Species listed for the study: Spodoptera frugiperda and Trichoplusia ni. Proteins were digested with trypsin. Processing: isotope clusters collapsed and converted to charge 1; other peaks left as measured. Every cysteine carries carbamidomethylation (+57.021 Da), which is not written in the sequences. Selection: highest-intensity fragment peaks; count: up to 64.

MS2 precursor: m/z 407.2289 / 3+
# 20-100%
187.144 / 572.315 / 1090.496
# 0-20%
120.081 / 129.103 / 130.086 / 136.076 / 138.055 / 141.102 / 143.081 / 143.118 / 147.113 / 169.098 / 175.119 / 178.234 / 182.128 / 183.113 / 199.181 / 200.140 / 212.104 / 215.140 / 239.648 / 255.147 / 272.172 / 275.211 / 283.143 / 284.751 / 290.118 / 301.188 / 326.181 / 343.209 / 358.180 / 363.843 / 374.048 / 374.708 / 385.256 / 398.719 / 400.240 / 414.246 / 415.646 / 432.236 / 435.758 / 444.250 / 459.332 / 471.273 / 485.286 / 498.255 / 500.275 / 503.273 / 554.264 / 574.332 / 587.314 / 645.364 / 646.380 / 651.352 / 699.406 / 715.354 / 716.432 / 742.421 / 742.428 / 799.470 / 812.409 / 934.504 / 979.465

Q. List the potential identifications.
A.
  TIAAM(+15.99)QEALKK	very high, 99%

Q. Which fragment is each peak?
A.
- 129.103: y1-18
- 130.086: y1-17
- 147.113: y1
- 187.144: a2
- 215.140: b2
- 275.211: y2
- 290.118: AAM(+15.99) internal
- 400.240: y7-64^2
- 432.236: y7^2
- 459.332: y4
- 471.273: y9-64^2
- 503.273: y9^2
- 699.406: y6-17
- 716.432: y6
- 799.470: y7-64
- 934.504: y8

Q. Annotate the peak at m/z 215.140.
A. The signal at m/z 215.140 is annotated b2: the first 2 residues (TI), charge 1+.

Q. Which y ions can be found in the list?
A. y1, y2, y4, y6, y7, y8 and y9.

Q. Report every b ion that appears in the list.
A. b2.